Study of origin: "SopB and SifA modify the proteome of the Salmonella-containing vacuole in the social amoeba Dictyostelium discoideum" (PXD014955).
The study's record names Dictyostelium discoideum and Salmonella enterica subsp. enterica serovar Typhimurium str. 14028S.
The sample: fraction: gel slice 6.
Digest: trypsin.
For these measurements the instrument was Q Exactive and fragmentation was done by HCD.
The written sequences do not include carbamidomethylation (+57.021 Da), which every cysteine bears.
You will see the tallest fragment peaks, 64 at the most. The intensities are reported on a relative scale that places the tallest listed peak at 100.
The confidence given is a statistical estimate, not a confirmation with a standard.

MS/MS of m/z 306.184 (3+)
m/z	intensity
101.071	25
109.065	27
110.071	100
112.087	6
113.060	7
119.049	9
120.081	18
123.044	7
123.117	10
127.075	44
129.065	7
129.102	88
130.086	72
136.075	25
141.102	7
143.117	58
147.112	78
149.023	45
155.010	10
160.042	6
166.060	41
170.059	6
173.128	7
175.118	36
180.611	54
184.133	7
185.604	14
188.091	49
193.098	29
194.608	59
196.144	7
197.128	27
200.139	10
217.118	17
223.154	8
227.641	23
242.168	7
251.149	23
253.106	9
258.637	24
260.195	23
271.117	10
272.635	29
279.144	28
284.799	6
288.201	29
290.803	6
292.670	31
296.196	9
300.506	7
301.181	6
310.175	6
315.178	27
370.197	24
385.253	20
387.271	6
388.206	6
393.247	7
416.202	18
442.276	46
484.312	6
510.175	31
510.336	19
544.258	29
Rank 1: [+27.9949]-HLHQILK
Match confidence: leaning
Explained peaks: 101.071 Q immonium | 110.071 H immonium | 129.102 y_1-H2O | 130.086 y_1-NH3 | 147.112 y_1 | 166.060 b_1 | 251.149 a_2 | 260.195 y_2 | 272.635 b_4++ | 279.144 b_2 | 300.506 p-NH3+++ | 388.206 a_3 | 416.202 b_3 | 484.312 y_4-NH3 | 544.258 b_4